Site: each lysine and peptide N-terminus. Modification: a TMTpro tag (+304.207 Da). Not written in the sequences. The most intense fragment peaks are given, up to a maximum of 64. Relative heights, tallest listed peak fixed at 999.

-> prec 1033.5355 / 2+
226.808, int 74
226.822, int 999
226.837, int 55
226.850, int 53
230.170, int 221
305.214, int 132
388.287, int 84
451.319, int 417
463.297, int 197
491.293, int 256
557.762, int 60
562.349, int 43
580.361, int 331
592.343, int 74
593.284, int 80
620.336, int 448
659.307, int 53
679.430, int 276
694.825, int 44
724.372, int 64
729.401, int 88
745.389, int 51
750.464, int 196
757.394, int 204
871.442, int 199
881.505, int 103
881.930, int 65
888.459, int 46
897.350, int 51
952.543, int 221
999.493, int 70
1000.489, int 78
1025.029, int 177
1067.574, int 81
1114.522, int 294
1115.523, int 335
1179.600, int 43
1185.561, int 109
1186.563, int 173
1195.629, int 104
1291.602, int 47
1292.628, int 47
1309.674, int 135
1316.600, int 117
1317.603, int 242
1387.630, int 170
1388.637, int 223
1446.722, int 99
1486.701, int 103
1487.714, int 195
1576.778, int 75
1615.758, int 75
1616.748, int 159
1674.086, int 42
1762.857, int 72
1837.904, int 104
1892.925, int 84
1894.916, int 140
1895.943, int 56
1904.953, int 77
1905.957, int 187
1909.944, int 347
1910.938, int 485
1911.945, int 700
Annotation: y(1) (451.319), y(2) (580.361), y(3) (679.430), y(4) (750.464), y(5) (881.505), y(6) (952.543), y(7) (1067.574), y(8) (1195.629), y(9) (1309.674), y(10) (1446.722), b(1) (491.293), b(2) (620.336), b(3) (757.394), b(4) (871.442), b(5) (999.493), b(6) (1114.522), b(6)²⁺ (557.762), b(7) (1185.561), b(7)²⁺ (593.284), b(8) (1316.600), b(9) (1387.630), b(10) (1486.701), b(11) (1615.758), y(2)-H2O (562.349), a(1) (463.297), a(2) (592.343), a(3) (729.401), precursor-NH3²⁺ (1025.029), intact tag (305.214), b(5) 13C (1000.489), b(6) 13C (1115.523), b(9) 13C (1388.637)
Rank 1: WEHNQDAMAVEK
Est. probability: 99%
Not ruled out: none
PTMs: only the fixed ones
Elemental formula: C78[13C]14H142N20[15N]4O27S
Calculated monoisotopic mass: 2065.0548 Da
Share of listed intensity explained: 52%
Bond coverage: 11 of 11
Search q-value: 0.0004
Observed mass: 2065.056 Da

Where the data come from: Proteins were proteolysed with trypsin. Instrument | Orbitrap Fusion Lumos.